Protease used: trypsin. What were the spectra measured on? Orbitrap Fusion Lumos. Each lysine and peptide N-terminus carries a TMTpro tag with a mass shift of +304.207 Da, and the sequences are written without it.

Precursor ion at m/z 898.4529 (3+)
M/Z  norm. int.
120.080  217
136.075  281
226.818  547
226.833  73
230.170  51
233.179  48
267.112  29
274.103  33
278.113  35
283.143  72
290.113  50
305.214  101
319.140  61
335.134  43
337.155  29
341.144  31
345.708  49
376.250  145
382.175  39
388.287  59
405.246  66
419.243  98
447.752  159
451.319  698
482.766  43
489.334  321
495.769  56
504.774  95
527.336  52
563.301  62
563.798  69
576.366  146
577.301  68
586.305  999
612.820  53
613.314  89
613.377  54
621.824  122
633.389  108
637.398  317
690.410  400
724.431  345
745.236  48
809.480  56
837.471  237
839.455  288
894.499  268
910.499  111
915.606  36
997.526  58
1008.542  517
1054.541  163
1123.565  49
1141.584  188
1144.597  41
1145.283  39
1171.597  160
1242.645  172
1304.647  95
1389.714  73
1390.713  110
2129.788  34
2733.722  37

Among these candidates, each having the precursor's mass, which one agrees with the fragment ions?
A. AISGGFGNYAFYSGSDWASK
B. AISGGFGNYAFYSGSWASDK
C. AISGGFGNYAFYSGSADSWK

Answer: C, AISGGFGNYAFYSGSADSWK. b and y ions that find a matching peak: 17 for A, 17 for B and 20 for C.

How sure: 99%
Assigned peaks: 120.080 -> Imm-F; 136.075 -> Imm-Y; 274.103 -> internal SAD; 278.113 -> internal NY; 305.214 -> cleaved tag; 319.140 -> internal FGN; 335.134 -> internal GNY; 376.250 -> b1; 382.175 -> internal YAF; 451.319 -> y1; 489.334 -> b2; 576.366 -> b3; 633.389 -> b4; 637.398 -> y2; 690.410 -> b5; 724.431 -> y3; 809.480 -> a6; 837.471 -> b6; 839.455 -> y4; 894.499 -> b7; 910.499 -> y5; 997.526 -> y6; 1008.542 -> b8; 1054.541 -> y7; 1123.565 -> y8-H2O; 1141.584 -> y8; 1171.597 -> b9; 1242.645 -> b10; 1304.647 -> y9; 1389.714 -> b11; 1390.713 -> b11 13C